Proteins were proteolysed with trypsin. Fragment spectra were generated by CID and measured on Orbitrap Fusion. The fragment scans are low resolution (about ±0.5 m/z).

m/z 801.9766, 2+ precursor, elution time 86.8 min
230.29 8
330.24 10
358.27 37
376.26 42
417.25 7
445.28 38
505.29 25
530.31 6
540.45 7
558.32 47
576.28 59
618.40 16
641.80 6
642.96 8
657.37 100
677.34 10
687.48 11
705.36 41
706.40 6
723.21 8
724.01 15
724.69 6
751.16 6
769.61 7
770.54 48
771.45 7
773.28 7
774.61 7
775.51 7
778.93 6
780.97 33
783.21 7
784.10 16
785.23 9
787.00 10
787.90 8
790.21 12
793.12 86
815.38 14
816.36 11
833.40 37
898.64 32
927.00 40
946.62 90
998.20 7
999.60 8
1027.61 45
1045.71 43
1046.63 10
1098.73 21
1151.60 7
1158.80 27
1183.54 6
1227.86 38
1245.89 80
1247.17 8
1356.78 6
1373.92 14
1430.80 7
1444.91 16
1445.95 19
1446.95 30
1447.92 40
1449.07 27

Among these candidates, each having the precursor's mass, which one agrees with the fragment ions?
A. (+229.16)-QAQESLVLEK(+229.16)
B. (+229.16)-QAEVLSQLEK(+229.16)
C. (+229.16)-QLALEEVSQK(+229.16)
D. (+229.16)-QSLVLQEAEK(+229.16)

Answer D: (+229.16)-QSLVLQEAEK(+229.16). The number of matched b and y ions is 9 for A, 14 for B, 5 for C and 19 for D.

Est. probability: 99%
Matched peaks:
376.26	y1
505.29	y2
576.28	y3
705.36	y4
833.40	y5
946.62	y6
1045.71	y7
1158.80	y8
1245.89	y9
358.27	b1
445.28	b2
558.32	b3
657.37	b4
770.54	b5
898.64	b6
1027.61	b7
1098.73	b8
1227.86	b9
687.48	y4-H2O
815.38	y5-H2O
540.45	b3-H2O
330.24	a1
530.31	a3
999.60	a7
793.12	prec-H2O²⁺
706.40	y4 iso1
771.45	b5 iso1
1046.63	y7 iso1